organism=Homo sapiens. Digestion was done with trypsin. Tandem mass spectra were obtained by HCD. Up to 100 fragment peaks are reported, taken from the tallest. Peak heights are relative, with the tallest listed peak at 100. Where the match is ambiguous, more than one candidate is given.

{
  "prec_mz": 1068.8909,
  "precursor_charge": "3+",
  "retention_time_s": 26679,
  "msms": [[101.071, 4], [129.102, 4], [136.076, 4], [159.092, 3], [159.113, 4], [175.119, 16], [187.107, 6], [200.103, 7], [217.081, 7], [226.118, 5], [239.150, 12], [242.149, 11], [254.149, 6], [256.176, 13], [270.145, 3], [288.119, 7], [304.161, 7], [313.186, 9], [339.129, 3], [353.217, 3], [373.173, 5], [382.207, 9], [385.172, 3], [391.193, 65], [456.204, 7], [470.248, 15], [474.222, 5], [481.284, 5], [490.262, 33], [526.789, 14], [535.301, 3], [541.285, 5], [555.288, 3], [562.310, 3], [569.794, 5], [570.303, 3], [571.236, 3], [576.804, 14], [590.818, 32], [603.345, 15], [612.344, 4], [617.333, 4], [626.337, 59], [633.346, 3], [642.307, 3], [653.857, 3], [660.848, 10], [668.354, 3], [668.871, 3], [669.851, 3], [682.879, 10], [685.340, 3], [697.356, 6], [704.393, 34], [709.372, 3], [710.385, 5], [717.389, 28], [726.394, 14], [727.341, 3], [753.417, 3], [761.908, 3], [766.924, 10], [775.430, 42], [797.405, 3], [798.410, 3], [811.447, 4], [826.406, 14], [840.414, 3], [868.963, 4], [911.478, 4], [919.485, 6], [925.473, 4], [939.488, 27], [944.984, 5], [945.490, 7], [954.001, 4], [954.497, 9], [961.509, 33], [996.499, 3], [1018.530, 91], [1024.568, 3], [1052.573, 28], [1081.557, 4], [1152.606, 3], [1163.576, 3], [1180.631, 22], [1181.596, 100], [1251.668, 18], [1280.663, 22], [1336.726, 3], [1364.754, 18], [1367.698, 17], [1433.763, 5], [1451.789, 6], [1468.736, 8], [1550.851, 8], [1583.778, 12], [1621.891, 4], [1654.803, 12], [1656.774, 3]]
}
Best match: VRPQSEELLQALSVADTSVYGWATLVSER
Confidence: secure, 99%
Competing matches: none close
Formula: C141H226N38O47
Bonds covered: 25 of 28
Species: Homo sapiens
Residues whose order the peaks leave open: V1-R2, P3-Q4, S5-E6
Marked peaks:
Q immonium: 101.071
Y immonium: 136.076
W immonium: 159.092
internal-SV-CO: 159.113
y1: 175.119
internal-SV: 187.107
internal-QA: 200.103
internal-SE: 217.081
internal-PQ: 226.118
b2-NH3: 239.150
internal-LQ: 242.149
b2: 256.176
internal-ADT: 288.119
y2: 304.161
internal-LQA: 313.186
internal-SVAD: 373.173
y3: 391.193
b8 2+: 470.248
b4: 481.284
y4: 490.262
b9 2+: 526.789
internal-PQSEE: 571.236
b10 2+: 590.818
y5: 603.345
b11-H2O 2+: 617.333
b11 2+: 626.337
b12 2+: 682.879
b6: 697.356
y6: 704.393
b13-H2O 2+: 717.389
b13 2+: 726.394
b14-H2O 2+: 766.924
y7: 775.430
a7: 798.410
b15 2+: 811.447
b7: 826.406
b16 2+: 868.963
b17 2+: 919.485
b8: 939.488
b18-H2O 2+: 954.001
b18-H2O 2+ iso1: 954.497
y8: 961.509
y9: 1018.530
b9: 1052.573
y10-H2O: 1163.576
b10: 1180.631
y10: 1181.596
b11: 1251.668
y11: 1280.663
b12: 1364.754
y12: 1367.698
b13-H2O: 1433.763
b13: 1451.789
y13: 1468.736
b14: 1550.851
y14: 1583.778
b15: 1621.891
y15: 1654.803